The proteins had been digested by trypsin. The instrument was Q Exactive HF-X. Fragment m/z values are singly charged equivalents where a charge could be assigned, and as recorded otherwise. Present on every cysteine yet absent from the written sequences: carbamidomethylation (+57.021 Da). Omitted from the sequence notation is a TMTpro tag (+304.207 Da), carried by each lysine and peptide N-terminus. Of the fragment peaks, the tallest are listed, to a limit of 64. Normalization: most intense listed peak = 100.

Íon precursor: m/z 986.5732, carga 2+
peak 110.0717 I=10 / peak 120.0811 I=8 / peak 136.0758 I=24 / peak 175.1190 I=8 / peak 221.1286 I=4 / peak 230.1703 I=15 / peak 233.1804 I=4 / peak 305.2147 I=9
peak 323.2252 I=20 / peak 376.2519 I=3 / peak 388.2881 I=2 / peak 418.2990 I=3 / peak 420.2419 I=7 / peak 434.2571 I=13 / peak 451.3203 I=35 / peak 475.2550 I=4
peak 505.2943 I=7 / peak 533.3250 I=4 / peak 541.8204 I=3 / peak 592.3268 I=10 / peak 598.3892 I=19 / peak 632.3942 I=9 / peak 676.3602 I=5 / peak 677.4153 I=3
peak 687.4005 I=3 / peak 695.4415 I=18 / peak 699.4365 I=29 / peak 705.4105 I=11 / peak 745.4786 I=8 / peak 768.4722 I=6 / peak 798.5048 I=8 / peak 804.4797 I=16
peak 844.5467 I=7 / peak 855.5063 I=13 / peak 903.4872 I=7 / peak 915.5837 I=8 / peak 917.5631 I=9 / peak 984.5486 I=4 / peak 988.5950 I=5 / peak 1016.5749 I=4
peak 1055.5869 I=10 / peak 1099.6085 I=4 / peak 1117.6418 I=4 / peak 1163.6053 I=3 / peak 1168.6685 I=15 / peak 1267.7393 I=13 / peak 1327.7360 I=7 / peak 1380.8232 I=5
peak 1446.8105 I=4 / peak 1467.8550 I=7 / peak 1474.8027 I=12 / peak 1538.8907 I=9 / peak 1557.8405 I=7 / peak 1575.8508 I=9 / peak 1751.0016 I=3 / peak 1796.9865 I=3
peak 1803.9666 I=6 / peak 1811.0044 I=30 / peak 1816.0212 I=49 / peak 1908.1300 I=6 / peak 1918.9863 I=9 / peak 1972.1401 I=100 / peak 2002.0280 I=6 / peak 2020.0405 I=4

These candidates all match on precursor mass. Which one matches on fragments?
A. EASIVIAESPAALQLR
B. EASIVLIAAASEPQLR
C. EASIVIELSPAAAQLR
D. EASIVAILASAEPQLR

It is A, EASIVIAESPAALQLR. Matched ions (b and y): 18 for A, 13 for B, 13 for C and 13 for D.

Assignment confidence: high
Explained peaks:
| m/z | ion |
|---|---|
| 175.1190 | y(1) |
| 305.2147 | tag ion |
| 434.2571 | b(1) |
| 505.2943 | b(2) |
| 592.3268 | b(3) |
| 677.4153 | a(4) |
| 687.4005 | b(4)-H2O |
| 705.4105 | b(4) |
| 768.4722 | y(7) |
| 804.4797 | b(5) |
| 855.5063 | y(8) |
| 917.5631 | b(6) |
| 984.5486 | y(9) |
| 988.5950 | b(7) |
| 1055.5869 | y(10) |
| 1117.6418 | b(8) |
| 1168.6685 | y(11) |
| 1267.7393 | y(12) |
| 1380.8232 | y(13) |
| 1467.8550 | y(14) |
| 1538.8907 | y(15) |
| 1972.1401 | p |